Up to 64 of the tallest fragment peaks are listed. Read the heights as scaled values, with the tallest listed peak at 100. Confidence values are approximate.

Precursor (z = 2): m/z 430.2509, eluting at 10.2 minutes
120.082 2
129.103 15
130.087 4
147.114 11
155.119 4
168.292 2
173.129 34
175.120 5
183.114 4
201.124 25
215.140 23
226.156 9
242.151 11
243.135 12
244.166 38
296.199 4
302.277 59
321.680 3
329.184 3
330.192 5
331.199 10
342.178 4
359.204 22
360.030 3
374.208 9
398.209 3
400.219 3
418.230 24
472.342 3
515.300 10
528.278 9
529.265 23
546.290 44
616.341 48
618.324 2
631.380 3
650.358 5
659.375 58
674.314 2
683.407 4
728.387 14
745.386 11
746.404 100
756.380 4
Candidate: LSIQSSPK (almost certain)
Modifications: none | Elemental formula: C37H66N10O13 | Calculated mass: 858.4811 Da | Explained intensity: 65% | Cleavages seen: 7 of 7 | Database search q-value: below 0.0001 | Organism: Homo sapiens | Neutral mass: 858.487 Da | Residues whose order the peaks leave open: none
Peaks accounted for:
y7: 746.404
y6: 659.375
y5: 546.290
y2: 244.166
a2: 173.129
b2: 201.124
y4: 418.230
y5-NH3: 529.265
y1-H2O: 129.103
y7-H2O: 728.387
internal-IQ: 242.151
y1: 147.114
y3: 331.199
y5-H2O: 528.278
y2-H2O: 226.156
y6^2: 330.192
b3-H2O: 296.199
b2-H2O: 183.114
y1-NH3: 130.087
internal-SIQ: 329.184
y6-NH3^2: 321.680
y4-H2O: 400.219

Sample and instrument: Sample source (organism): Homo sapiens. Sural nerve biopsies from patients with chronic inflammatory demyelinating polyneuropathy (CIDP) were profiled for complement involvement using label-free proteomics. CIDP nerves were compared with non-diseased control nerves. The sample: material: sural nerve. Cleavage enzyme: trypsin. The spectra come from Q Exactive HF, and fragmentation was by HCD.